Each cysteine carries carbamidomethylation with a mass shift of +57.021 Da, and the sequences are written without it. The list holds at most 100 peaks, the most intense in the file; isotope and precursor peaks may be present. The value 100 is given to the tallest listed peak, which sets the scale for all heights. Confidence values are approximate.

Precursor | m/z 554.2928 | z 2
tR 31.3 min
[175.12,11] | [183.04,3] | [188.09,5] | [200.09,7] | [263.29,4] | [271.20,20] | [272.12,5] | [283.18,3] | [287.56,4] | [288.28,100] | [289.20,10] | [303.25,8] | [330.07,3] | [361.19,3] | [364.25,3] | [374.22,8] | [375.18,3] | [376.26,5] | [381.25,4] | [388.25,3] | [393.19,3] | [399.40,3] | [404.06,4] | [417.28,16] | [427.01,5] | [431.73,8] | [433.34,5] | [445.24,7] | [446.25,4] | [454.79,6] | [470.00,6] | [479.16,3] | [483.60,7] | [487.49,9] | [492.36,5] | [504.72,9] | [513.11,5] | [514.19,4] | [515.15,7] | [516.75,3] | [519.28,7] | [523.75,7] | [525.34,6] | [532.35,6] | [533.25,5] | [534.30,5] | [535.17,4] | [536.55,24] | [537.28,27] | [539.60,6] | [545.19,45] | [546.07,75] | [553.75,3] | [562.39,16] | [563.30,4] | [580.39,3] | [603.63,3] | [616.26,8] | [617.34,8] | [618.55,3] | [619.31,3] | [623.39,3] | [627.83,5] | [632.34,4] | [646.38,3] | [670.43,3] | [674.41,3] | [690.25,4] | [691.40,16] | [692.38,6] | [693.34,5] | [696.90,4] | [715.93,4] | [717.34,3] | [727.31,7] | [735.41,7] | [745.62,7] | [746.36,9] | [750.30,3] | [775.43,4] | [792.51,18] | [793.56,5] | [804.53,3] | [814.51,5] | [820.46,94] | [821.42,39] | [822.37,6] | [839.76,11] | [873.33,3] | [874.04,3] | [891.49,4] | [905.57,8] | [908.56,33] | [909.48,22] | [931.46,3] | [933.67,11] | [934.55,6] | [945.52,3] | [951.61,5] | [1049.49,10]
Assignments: 175.12: y1, 288.28: y2, 417.28: y3, 951.61: y7, 433.34: b3, 562.39: b4, 691.40: b5, 820.46: b6, 933.67: b7, 271.20: y2-NH3, 674.41: b5-NH3, 905.57: a7, 545.19: precursor-H2O++, 563.30: b4 isotope, 692.38: b5 isotope, 821.42: b6 isotope
First choice: RLYEEEIR (0.75) or RLYQ(+0.98)EEIR (0.05)
Precursor neutral mass: 1106.571 Da

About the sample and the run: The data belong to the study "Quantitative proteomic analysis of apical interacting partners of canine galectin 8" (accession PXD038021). The sample was sourced from Canis lupus familiaris. Recorded for this sample: treatment: GST-galectin 8 pull-down; extract: apical biotinylation and two-step affinity purification. Proteolytic enzyme: trypsin. Mass spectrometer: LTQ Orbitrap Elite. Fragmentation method: CID. Fragment m/z values are accurate only to about 0.5.